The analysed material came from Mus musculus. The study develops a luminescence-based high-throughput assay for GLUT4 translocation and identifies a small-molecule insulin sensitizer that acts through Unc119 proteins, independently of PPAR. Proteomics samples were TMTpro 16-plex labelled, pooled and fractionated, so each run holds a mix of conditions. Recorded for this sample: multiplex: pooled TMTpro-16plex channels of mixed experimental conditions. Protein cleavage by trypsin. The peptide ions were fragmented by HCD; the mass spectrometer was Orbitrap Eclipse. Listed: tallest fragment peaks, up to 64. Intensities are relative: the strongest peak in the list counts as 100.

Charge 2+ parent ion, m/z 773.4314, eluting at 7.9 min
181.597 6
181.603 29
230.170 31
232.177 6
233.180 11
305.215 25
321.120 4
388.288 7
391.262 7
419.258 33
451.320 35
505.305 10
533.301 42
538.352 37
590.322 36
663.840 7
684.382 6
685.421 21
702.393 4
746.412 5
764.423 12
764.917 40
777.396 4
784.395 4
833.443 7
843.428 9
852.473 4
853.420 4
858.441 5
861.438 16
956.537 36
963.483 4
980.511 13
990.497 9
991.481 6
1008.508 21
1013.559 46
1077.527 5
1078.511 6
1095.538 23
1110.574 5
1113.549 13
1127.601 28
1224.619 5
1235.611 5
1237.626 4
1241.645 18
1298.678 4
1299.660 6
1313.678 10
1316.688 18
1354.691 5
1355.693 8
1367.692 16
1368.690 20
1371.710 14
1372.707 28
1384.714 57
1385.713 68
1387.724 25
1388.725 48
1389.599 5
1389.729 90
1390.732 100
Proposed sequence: (+304.21)-NNGPSSFSK(+304.21) (confident)
Theoretical neutral mass: 1544.8444 Da
Mass error: +2.5 ppm
Explained peaks:
m/z 451.320: y1
m/z 538.352: y2
m/z 685.421: y3
m/z 956.537: y6
m/z 1013.559: y7
m/z 1127.601: y8
m/z 419.258: b1
m/z 533.301: b2
m/z 590.322: b3
m/z 861.438: b6
m/z 1008.508: b7
m/z 1095.538: b8
m/z 1110.574: y8-17
m/z 843.428: b6-18
m/z 990.497: b7-18
m/z 991.481: b7-17
m/z 1077.527: b8-18
m/z 1078.511: b8-17
m/z 391.262: a1
m/z 505.305: a2
m/z 833.443: a6
m/z 980.511: a7
m/z 764.423: p-18^2
m/z 764.917: p-17^2
m/z 305.215: whole tag